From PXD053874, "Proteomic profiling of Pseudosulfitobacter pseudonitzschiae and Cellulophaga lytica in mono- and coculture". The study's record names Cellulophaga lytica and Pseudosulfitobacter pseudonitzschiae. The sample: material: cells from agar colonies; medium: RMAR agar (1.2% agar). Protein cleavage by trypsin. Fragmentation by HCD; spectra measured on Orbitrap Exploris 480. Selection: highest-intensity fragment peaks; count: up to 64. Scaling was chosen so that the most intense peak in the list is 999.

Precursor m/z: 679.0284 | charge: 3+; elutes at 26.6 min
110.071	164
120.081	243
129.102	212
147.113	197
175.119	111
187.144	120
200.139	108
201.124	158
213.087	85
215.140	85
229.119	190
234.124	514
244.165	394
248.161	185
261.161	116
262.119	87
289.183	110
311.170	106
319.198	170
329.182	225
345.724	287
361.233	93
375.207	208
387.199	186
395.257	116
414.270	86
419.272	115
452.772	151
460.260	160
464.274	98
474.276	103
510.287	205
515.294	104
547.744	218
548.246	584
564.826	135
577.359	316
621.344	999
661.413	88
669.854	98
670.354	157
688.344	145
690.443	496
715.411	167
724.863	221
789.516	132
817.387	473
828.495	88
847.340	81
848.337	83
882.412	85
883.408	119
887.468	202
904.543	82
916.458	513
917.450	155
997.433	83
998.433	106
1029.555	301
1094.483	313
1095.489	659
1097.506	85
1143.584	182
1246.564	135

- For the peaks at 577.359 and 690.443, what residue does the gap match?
  The separation is 113.084, consistent with leucine or isoleucine (L/I) at residue mass 113.084.

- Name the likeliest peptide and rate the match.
  HRAVILVDDEGNEIVMPK, probability 99%

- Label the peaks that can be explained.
  690.443  b6
244.165  y2
577.359  b5
345.724  b6^2
724.863  b13^2
129.102  y1-H2O
375.207  y3
510.287  b9^2
887.468  y8
147.113  y1
110.071  immonium H
452.772  b8^2
1246.564  y11
789.516  b7
395.257  b7^2
289.183  b5^2
474.276  y4
464.274  b4
904.543  b8

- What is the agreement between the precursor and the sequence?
  Using the theoretical m/z of 679.0262, one obtains an error of +3.2 ppm.

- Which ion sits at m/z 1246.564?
  The ion at m/z 1246.564 is y11, corresponding to the last 11 residues (DDEGNEIVMPK), charge 1+.

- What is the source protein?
  Transcription termination/antitermination protein NusA (nusA, F0RCH8, Cellulophaga lytica), residues 150 to 167.

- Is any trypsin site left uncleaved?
  Missed sites: 1, after R2.